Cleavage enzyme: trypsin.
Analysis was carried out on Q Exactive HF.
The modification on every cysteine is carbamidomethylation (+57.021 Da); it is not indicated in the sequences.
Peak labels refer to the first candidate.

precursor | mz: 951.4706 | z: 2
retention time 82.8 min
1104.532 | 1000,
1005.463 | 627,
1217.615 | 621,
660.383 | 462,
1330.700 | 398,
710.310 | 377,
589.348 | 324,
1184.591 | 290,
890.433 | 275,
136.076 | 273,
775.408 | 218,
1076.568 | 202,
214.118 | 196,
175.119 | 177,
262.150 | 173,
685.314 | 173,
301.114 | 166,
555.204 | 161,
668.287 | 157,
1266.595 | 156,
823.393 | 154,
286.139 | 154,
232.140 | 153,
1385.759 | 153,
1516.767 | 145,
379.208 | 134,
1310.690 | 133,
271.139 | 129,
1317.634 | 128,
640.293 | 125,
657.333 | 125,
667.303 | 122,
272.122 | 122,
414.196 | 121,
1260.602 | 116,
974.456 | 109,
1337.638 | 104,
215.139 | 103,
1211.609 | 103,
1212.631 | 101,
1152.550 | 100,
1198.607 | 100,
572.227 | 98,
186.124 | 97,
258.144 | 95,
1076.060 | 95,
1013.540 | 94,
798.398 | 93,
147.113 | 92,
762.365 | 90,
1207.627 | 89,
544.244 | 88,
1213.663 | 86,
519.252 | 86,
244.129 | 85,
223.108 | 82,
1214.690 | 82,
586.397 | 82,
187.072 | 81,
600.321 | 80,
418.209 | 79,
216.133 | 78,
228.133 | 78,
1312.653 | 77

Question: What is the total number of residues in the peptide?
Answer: 18 residues long.

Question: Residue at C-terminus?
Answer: The residue is arginine (R).

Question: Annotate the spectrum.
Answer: y10+ = 1104.532 | y9+ = 1005.463 | y11+ = 1217.615 | y6+ = 660.383 | y12+ = 1330.700 | y5+ = 589.348 | y8+ = 890.433 | y7+ = 775.408 | internal VN = 214.118 | y1+ = 175.119 | b7+ = 685.314 | internal NGE = 301.114 | b6-NH3+ = 555.204 | b7-NH3+ = 668.287 | y2+ = 232.140 | y14+ = 1516.767 | y3+ = 379.208 | internal GVN = 271.139 | b7-H2O+ = 667.303 | b3+ = 272.122 | internal NGEL = 414.196 | b6+ = 572.227 | internal VN-CO = 186.124 | b8+ = 798.398 | a3+ = 244.129 | internal GE = 187.072

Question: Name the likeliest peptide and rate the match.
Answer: DGVNGELIVDDDAPIFGR
Estimated probability: 0.90

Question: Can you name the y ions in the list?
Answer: y1, y2, y3, y5, y6, y7, y8, y9, y10, y11, y12 and y14.